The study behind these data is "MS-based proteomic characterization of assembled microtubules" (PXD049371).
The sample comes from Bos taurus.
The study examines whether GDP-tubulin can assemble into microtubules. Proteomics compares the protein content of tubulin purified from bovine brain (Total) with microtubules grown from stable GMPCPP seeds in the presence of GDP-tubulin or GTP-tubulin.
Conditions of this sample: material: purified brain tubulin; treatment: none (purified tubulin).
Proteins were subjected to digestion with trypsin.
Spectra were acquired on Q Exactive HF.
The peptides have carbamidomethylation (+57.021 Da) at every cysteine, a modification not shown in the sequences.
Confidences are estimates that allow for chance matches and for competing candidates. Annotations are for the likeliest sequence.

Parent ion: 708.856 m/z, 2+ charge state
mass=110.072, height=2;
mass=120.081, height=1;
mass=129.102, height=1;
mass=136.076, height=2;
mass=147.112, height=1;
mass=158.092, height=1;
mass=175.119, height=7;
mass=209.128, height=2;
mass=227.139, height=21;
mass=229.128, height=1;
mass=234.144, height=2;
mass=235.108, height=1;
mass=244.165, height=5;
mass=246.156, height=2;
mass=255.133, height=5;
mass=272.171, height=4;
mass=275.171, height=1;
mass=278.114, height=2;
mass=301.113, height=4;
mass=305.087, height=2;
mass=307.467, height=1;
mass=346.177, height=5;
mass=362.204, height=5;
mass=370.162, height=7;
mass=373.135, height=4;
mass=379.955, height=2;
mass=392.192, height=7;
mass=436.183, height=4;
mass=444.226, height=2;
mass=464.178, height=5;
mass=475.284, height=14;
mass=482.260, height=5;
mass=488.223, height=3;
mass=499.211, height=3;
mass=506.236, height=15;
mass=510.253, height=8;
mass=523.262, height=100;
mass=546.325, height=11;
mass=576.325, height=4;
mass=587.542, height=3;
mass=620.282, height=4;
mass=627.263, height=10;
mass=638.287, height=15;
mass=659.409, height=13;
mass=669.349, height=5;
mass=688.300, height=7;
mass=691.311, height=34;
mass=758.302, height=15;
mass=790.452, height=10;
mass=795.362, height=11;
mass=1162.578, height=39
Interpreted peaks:
y1 +K 147.112
y2 +S 234.144
y3 +Q 362.204
y4 +I 475.284
y5 +A 546.325
y6 +L 659.409
y7 +M 790.452
y10 +DEQ 1162.578
b2 +[Delta:H(2)C(2)]-EV 255.133
b3 +D 370.162
b5 +EQ 627.263
b6 +M 758.302
y1-H2O 129.102
a2 227.139
int(DEQ) 373.135
int(QMLA) 444.226
Plausible peptides: {"[Delta:H(2)C(2)]-EVDEQMLAIQSK": 0.90}
Modifications: an acetaldehyde adduct on the N-terminus; Monoisotopic mass: 1415.6966 Da; Cleavages seen: 9 of 11; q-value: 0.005; Source protein: Tubulin beta-3 chain (TUBB3, Q2T9S0); Protein positions: 325-336; Organism: Bos taurus; Order not shown by the fragments: E1-V2, E4-Q5